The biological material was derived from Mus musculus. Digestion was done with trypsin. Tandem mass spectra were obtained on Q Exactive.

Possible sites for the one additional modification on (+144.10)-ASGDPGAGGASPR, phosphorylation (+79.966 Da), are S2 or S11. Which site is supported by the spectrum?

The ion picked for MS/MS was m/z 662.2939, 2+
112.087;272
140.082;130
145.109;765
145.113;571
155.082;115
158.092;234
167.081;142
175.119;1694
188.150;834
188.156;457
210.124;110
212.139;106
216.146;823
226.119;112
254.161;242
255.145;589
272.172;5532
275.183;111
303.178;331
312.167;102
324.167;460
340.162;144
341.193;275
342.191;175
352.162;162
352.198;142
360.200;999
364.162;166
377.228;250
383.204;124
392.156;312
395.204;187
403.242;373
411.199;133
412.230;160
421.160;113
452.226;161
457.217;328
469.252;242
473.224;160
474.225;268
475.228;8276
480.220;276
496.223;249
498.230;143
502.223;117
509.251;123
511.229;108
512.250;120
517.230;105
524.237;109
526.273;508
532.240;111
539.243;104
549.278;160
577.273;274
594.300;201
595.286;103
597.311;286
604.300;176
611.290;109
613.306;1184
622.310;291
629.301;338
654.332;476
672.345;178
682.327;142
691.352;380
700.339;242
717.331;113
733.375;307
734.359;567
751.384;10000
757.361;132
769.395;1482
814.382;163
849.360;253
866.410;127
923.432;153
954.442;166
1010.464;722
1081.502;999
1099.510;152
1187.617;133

b3 at 360.200, b4 at 475.228 and b6 at 629.301 can be matched with the modification on S11, but not with it on S2. The peptide is (+144.10)-ASGDPGAGGAS(+79.97)PR; the site is S11.

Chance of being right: 99%
Labelled peaks: y1 at 175.12, y2 at 272.17, y9 at 849.36, b1 at 216.15, b2 at 303.18, b3 at 360.20, b4 at 475.23, b6 at 629.30, b7 at 700.34, b8 at 757.36, b9 at 814.38, y1-NH3 at 158.09, y2-H2O at 254.16, y2-NH3 at 255.15, y3-H3PO4 at 341.19, y3-H2O at 421.16, y4-H3PO4 at 412.23, y5-H3PO4 at 469.25, y6-H3PO4 at 526.27, y7-H3PO4 at 597.31, y8-H3PO4 at 654.33, y9-H3PO4 at 751.38, y10-H3PO4 at 866.41, y11-H3PO4 at 923.43, y12-H3PO4 at 1010.46, b3-H2O at 342.19, b4-H2O at 457.22, b6-H2O at 611.29, b7-H2O at 682.33, b11-H3PO4 at 954.44, a1 at 188.15, a2 at 275.18, a7 at 672.35, precursor-H3PO4++ at 613.31, internal-PG at 155.08, internal-PGA at 226.12, internal-PGAGG at 340.16, internal-PGAGGA at 411.20, imm. R-NH3 at 112.09, intact tag at 145.11